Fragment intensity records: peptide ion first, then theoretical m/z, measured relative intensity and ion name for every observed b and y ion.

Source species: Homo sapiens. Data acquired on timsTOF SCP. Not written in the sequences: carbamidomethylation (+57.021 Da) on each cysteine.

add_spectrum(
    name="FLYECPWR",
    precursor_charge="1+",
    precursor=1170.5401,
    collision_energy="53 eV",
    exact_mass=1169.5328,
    productMz=np.array([553.266, 910.388, 713.296, 1023.472, 810.349]),
    i=np.array([100, 92, 52, 47, 35]),
    annotation=["b4", "y6", "b5", "y7", "b6"]
)

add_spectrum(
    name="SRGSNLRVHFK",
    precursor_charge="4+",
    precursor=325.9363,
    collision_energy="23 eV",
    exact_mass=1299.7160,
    productMz=np.array([386.215, 400.250, 502.237, 431.240, 615.321, 244.140, 294.181, 301.162, 388.194]),
    i=np.array([100, 93, 68, 65, 62, 57, 50, 39, 19]),
    annotation=["b7(2+)", "y6(2+)", "b5", "y3", "b6", "b2", "y2", "b3", "b4"]
)

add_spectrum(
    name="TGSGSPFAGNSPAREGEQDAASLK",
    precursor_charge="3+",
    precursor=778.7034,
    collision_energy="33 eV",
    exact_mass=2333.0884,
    productMz=np.array([972.974, 1045.001, 489.303, 815.395, 686.347, 390.162, 634.283, 1117.028, 923.404, 850.914, 865.890, 1088.517, 705.320, 786.884, 604.330]),
    i=np.array([100, 54, 53, 51, 48, 48, 48, 46, 45, 37, 27, 27, 25, 20, 19]),
    annotation=["y19(2+)", "y21(2+)", "y5", "y16(2+)", "y13(2+)", "b5", "b7", "y23(2+)", "b19(2+)", "y17(2+)", "b18(2+)", "y22(2+)", "b8", "y15(2+)", "y6"]
)

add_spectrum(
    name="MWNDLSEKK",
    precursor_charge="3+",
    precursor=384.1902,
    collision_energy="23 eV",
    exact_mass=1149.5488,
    productMz=np.array([318.127, 275.208, 604.366, 491.282, 404.250, 833.436, 432.170, 547.197, 510.261, 719.393]),
    i=np.array([100, 95, 74, 65, 52, 52, 49, 43, 32, 31]),
    annotation=["b2", "y2", "y5", "y4", "y3", "y7", "b3", "b4", "y8(2+)", "y6"]
)

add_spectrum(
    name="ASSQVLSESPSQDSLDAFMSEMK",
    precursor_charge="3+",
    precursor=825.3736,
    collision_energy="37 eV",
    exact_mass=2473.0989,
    productMz=np.array([836.863, 958.401, 473.235, 586.320, 625.268, 536.246, 374.167, 407.196, 278.153, 772.337, 673.352, 889.426, 793.347, 494.228, 1073.511, 802.394]),
    i=np.array([100, 93, 92, 87, 84, 76, 71, 70, 67, 67, 64, 62, 58, 54, 45, 38]),
    annotation=["y15(2+)", "y8", "b5", "b6", "y5", "y9(2+)", "b4", "y3", "y2", "y6", "b7", "b9", "y14(2+)", "y4", "b11", "b8"]
)

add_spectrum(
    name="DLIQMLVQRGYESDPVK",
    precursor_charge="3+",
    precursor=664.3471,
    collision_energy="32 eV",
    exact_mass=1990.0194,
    productMz=np.array([342.202, 549.310, 761.390, 825.419, 674.336, 837.399, 470.261, 881.961, 419.203, 343.234, 601.301]),
    i=np.array([100, 98, 93, 84, 84, 77, 75, 71, 63, 59, 37]),
    annotation=["b3", "b9(2+)", "y13(2+)", "y14(2+)", "y6", "y7", "b4", "y15(2+)", "y7(2+)", "y3", "b5"]
)

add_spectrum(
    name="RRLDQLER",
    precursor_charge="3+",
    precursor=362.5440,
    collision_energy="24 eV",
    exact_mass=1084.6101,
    productMz=np.array([456.257, 304.162, 545.304, 465.262, 541.320, 417.246]),
    i=np.array([100, 84, 61, 53, 47, 40]),
    annotation=["b7(2+)", "y2", "y4", "y7(2+)", "b4", "y3"]
)

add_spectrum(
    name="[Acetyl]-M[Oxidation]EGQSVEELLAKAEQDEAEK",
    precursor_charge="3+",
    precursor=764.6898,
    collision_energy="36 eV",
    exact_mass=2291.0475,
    productMz=np.array([1052.008, 524.251, 801.896, 851.431, 987.487, 376.117, 591.208, 319.096, 672.854, 737.375, 616.312, 559.770, 1047.495, 591.262, 894.947, 504.176, 851.404, 919.400, 476.235, 1118.532, 958.976, 848.363, 719.321, 1231.616, 687.334, 1344.701]),
    i=np.array([100, 90, 90, 87, 85, 72, 71, 68, 66, 64, 61, 59, 58, 58, 55, 53, 50, 41, 40, 38, 33, 31, 21, 18, 18, 6]),
    annotation=["y19(2+)", "y9(2+)", "y14(2+)", "y15(2+)", "y18(2+)", "b3", "b5", "b2", "y12(2+)", "y13(2+)", "y11(2+)", "y10(2+)", "y9", "y5", "y16(2+)", "b4", "b15(2+)", "y8", "y4", "y10", "y17(2+)", "y7", "y6", "y11", "b12(2+)", "y12"]
)

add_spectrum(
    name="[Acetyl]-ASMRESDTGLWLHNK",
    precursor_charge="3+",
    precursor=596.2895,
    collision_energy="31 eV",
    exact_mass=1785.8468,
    productMz=np.array([261.156, 977.399, 793.891, 837.407, 697.378, 398.215, 511.299, 867.484, 819.330, 704.303, 617.271, 968.531, 405.735]),
    i=np.array([100, 92, 89, 88, 77, 76, 70, 50, 44, 35, 24, 16, 9]),
    annotation=["y2", "b9", "y13(2+)", "y14(2+)", "y5", "y3", "y4", "y7", "b7", "b6", "b5", "y8", "y6(2+)"]
)

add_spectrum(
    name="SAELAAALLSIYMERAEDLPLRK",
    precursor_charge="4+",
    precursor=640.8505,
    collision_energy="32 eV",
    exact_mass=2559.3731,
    productMz=np.array([614.314, 917.498, 679.366, 860.956, 288.119, 974.040, 472.240, 543.277, 741.462, 760.898]),
    i=np.array([100, 81, 80, 76, 73, 71, 55, 55, 45, 42]),
    annotation=["b7", "y15(2+)", "y11(2+)", "y14(2+)", "b3", "y16(2+)", "b5", "b6", "y6", "y12(2+)"]
)

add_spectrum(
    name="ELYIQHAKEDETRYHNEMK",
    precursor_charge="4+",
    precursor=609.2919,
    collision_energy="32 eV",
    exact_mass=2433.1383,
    productMz=np.array([958.439, 614.304, 790.362, 647.340, 489.235, 825.881, 604.280, 407.196, 539.759, 726.315, 278.153, 894.410, 521.239, 658.298, 661.793, 784.399]),
    i=np.array([100, 93, 86, 76, 69, 63, 56, 53, 50, 48, 48, 44, 39, 36, 29, 13]),
    annotation=["y15(2+)", "b10(2+)", "y12(2+)", "b5", "y7(2+)", "y13(2+)", "y9(2+)", "y3", "y8(2+)", "y11(2+)", "y2", "y14(2+)", "y4", "y5", "y10(2+)", "b6"]
)

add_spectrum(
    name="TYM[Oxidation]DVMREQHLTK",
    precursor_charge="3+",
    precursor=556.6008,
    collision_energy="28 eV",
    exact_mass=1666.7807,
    productMz=np.array([628.824, 702.342, 654.279, 710.821, 571.311, 783.874, 626.362, 248.160, 265.118, 498.303, 755.405, 527.181, 761.345, 361.245]),
    i=np.array([100, 86, 62, 62, 61, 55, 52, 51, 47, 37, 35, 33, 32, 26]),
    annotation=["y10(2+)", "y11(2+)", "b10(2+)", "b11(2+)", "y9(2+)", "y12(2+)", "y5", "y2", "b2", "y4", "y6", "b4", "b12(2+)", "y3"]
)

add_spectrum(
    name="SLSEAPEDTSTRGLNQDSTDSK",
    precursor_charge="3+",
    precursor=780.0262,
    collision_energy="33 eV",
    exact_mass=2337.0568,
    productMz=np.array([780.337, 877.395, 417.198, 1069.478, 961.440, 488.235, 537.251, 925.922, 812.874, 1025.962]),
    i=np.array([100, 72, 67, 67, 60, 58, 51, 47, 44, 17]),
    annotation=["y7", "y16(2+)", "b4", "y20(2+)", "y18(2+)", "b5", "y5", "y17(2+)", "y15(2+)", "y19(2+)"]
)

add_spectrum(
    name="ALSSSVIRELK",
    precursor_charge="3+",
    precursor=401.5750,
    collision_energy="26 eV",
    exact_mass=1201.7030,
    productMz=np.array([509.798, 566.340, 466.282, 844.525, 379.250, 658.425, 389.239, 545.341, 422.766, 757.493, 931.557, 1018.589]),
    i=np.array([100, 77, 71, 68, 66, 53, 51, 50, 42, 40, 33, 15]),
    annotation=["y9(2+)", "y10(2+)", "y8(2+)", "y7", "y6(2+)", "y5", "y3", "y4", "y7(2+)", "y6", "y8", "y9"]
)